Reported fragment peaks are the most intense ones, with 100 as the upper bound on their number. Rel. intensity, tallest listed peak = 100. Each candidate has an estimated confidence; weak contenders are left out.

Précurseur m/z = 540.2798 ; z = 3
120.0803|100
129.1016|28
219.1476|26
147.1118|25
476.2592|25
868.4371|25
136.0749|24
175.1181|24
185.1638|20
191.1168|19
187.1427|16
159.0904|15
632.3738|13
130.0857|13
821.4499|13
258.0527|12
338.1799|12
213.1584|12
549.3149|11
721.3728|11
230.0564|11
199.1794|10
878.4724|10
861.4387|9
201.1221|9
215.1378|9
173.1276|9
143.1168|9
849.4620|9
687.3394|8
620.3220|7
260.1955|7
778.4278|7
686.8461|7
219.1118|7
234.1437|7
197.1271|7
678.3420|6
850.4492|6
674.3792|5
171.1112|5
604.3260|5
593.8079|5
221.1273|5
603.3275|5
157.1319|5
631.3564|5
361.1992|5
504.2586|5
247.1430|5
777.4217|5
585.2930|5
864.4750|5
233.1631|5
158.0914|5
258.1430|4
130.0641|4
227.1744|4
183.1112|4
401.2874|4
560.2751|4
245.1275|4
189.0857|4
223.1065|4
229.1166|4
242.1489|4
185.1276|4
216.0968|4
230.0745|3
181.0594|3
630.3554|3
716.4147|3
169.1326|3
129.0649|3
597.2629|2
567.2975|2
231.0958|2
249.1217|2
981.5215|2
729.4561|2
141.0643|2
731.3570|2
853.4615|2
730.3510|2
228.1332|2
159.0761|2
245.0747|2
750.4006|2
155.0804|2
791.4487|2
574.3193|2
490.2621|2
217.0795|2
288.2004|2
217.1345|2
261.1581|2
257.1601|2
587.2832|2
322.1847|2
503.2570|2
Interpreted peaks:
147.1118: y1 +K
260.1955: y2 +I
549.3149: y5 +TST
791.4487: y7 +LE
878.4724: y8 +S
593.8079: y11++ +GNH
686.8461: y12++ +W
247.1430: b2 +VF
129.1016: y1-H2O
130.0857: y1-NH3
585.2930: y11-NH3++
678.3420: y12-NH3++
219.1476: a2
338.1799: internal-HSL
120.0803: imm(F)
159.0904: imm(W)
Possible sequences:
1) VFWGNHSLETSTIK 99%
Modified residues: none; Calculated mass: 1617.8151 Da; Precursor mass error: +1.5 ppm; Explained intensity: 35%; Backbone bonds with an ion: 7 of 13; Residues whose order the peaks leave open: V1-F2, G4-H6, L8-E9, T10-T12

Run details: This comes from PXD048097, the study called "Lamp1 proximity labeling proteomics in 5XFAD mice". The sample was prepared from Mus musculus. Sample details: treatment: proximity labeling with Lamp1 bait. Protein digestion was performed with trypsin. The instrument was Q Exactive, and the fragmentation method was HCD.